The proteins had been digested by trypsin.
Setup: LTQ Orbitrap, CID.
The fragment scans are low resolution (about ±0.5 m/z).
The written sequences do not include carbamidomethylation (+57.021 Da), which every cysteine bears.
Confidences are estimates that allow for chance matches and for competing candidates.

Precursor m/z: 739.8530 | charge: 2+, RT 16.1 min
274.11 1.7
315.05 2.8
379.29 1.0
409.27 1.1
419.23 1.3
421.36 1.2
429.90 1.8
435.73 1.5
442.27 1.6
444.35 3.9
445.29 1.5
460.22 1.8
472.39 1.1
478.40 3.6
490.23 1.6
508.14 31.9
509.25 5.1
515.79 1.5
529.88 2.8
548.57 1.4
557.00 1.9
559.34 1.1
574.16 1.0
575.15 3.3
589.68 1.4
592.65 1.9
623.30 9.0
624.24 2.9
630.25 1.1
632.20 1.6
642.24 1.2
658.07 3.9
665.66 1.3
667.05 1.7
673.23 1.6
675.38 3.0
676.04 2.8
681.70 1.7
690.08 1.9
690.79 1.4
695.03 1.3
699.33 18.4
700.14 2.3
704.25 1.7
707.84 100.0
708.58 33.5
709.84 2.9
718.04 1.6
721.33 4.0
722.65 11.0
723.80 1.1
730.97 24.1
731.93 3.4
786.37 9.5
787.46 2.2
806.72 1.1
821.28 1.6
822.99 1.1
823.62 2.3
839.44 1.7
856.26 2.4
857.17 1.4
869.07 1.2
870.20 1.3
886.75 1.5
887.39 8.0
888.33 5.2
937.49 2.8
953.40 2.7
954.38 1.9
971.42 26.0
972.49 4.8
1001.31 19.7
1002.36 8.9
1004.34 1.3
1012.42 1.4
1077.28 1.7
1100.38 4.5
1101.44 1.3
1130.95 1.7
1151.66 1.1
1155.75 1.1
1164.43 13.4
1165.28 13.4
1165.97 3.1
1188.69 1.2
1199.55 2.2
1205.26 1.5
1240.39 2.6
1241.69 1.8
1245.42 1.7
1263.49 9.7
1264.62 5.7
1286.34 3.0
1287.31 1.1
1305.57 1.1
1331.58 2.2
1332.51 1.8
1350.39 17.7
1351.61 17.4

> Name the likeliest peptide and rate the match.
KSVYNTYDSM(ox)VR [firm]

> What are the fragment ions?
315.05 [b3], 444.35 [y7²⁺], 478.40 [b4], 508.14 [y4], 509.25 [y4 13C], 575.15 [b5-NH3], 623.30 [y5], 624.24 [y5 13C], 675.38 [b6-H2O], 730.97 [p-H2O²⁺], 786.37 [y6], 787.46 [y6 13C], 856.26 [b7], 857.17 [b7 13C], 887.39 [y7], 888.33 [y7 13C], 953.40 [b8-H2O], 971.42 [b8], 972.49 [b8 13C], 1001.31 [y8], 1002.36 [y8 13C], 1164.43 [y9], 1263.49 [y10], 1264.62 [y10 13C], 1350.39 [y11]

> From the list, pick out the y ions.
y4, y5, y6, y7, y8, y9, y10 and y11.

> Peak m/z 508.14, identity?
That peak, m/z 508.14, is y4: the last 4 residues (SMVR), charge 1+.